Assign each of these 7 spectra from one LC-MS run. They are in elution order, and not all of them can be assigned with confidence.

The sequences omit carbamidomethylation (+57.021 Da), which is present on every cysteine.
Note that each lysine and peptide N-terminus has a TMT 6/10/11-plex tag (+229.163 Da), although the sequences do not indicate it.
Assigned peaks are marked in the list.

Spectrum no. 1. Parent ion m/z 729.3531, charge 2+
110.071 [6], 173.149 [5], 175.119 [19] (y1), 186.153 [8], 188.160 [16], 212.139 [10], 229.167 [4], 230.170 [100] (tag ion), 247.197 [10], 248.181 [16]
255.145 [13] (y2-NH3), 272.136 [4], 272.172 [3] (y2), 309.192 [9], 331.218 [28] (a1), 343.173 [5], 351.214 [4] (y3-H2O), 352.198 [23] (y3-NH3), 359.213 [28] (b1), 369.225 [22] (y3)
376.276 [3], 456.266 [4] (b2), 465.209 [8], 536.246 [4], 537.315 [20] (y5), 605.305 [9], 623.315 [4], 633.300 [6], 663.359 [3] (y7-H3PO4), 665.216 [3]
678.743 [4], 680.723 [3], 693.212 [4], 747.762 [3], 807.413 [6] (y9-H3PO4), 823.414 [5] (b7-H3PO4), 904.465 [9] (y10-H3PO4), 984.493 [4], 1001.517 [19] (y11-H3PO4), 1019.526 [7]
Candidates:
  EPPGSGS[Phospho]PAPPR (good, 95%)

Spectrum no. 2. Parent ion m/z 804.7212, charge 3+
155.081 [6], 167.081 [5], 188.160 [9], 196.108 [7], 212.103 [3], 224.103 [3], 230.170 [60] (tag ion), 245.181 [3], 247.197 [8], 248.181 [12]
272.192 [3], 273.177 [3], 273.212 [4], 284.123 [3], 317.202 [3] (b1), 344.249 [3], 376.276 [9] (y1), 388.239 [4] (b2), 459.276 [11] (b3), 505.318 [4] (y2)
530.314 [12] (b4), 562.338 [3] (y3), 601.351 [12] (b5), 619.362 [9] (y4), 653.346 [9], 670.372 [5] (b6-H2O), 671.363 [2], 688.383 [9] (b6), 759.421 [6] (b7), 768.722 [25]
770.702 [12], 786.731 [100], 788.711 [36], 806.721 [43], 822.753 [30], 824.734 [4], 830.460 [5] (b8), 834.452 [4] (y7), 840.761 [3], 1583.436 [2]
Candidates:
  SAAAASAASGS[Phospho]PGPGEGSAGGEK (fair, 80%)
  SAAAASAAS[Phospho]GSPGPGEGSAGGEK (speculative, 15%)

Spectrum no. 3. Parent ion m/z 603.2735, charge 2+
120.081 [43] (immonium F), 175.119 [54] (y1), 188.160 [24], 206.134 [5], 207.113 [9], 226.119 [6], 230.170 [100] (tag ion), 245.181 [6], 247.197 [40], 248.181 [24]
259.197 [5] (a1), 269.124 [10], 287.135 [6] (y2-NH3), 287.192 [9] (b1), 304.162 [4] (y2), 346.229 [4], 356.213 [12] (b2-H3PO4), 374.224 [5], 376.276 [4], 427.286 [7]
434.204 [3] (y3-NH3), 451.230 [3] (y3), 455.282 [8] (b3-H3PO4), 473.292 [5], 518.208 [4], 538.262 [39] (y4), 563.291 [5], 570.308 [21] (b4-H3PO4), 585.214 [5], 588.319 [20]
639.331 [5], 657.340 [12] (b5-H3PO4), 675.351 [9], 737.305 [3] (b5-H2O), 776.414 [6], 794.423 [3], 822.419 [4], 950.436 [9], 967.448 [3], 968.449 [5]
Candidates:
  GS[Phospho]VDSFER (good, 90%)
  GSVDS[Phospho]FER (speculative, 5%)

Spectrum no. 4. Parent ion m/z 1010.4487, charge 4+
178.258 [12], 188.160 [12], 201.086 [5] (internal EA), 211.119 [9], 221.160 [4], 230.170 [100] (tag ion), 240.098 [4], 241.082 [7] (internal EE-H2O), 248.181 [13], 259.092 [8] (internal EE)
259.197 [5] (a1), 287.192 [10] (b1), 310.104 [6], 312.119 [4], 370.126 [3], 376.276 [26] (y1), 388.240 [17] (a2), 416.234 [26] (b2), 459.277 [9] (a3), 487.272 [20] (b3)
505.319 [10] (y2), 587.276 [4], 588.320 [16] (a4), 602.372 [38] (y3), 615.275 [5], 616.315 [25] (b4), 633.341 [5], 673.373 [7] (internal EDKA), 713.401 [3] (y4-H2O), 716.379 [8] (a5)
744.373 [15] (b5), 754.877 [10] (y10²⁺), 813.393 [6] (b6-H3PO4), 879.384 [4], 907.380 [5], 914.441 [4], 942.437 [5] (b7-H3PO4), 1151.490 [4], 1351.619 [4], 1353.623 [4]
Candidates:
  GEAEQS[Phospho]EEEADEEDKAEDAREEEYEPEK selected as M+1 (good, 85%)
  another sequence or form (speculative, 15%)

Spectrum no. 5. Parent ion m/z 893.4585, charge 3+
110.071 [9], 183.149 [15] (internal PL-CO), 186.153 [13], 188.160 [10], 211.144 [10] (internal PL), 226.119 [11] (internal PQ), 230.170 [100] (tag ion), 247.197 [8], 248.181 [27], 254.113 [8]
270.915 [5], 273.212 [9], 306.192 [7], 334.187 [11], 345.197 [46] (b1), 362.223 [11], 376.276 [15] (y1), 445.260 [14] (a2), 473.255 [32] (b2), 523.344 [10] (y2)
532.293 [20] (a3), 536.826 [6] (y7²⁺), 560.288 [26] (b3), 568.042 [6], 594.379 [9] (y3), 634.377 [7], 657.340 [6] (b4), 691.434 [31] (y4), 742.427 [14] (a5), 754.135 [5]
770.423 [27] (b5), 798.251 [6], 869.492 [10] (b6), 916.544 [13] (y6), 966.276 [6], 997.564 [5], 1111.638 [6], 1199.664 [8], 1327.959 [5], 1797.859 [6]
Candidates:
  DQSPLVSSSDS[Phospho]PPRPQPAFK (tentative, 40%)
  DQSPLVS[Phospho]SSDSPPRPQPAFK (speculative, 20%)
  DQSPLVSS[Phospho]SDSPPRPQPAFK (speculative, 20%)
  DQSPLVSSS[Phospho]DSPPRPQPAFK (speculative, 15%)

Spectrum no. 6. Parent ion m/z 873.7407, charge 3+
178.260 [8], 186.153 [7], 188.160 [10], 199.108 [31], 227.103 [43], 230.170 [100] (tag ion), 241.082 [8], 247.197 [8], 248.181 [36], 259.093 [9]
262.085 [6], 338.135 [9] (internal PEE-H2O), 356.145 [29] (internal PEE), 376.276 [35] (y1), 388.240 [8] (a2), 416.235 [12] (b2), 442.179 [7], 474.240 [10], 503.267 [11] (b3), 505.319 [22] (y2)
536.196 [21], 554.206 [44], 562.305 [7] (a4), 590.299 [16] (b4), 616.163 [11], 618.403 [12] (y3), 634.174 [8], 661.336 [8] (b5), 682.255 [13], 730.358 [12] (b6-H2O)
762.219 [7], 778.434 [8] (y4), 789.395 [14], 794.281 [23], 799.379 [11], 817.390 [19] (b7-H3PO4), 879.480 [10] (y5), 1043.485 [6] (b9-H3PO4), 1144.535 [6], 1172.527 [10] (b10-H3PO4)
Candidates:
  GESSASS[Phospho]PEEPEEITCLEK selected as M+2 (tentative, 60%)
  GESSAS[Phospho]SPEEPEEITCLEK selected as M+2 (tentative, 40%)

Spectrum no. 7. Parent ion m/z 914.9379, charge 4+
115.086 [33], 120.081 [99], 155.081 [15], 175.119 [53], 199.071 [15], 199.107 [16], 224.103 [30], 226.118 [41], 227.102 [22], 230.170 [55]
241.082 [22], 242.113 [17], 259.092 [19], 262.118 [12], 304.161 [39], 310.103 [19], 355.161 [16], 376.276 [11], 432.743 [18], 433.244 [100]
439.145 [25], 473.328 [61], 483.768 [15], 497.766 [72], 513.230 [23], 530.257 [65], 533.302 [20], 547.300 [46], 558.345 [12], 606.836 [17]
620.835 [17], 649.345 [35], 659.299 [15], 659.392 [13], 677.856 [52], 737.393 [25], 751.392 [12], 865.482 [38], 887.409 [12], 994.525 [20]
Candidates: unidentified

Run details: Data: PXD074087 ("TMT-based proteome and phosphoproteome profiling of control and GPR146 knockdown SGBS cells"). The analysed material came from Homo sapiens. Urea lysis, TCEP/chloroacetamide, Lys-C/trypsin digestion, HLB desalting; TiO2 phosphopeptide enrichment; TMT6plex labelling, pooling, high-pH RP fractionation; nLC1000 with 50 cm EasySpray C18, 70 min gradient, Orbitrap Fusion Lumos DDA positive mode, HCD. The protein sample was treated with trypsin for digestion. Fragmentation was carried out by HCD, with Orbitrap Fusion Lumos as the instrument.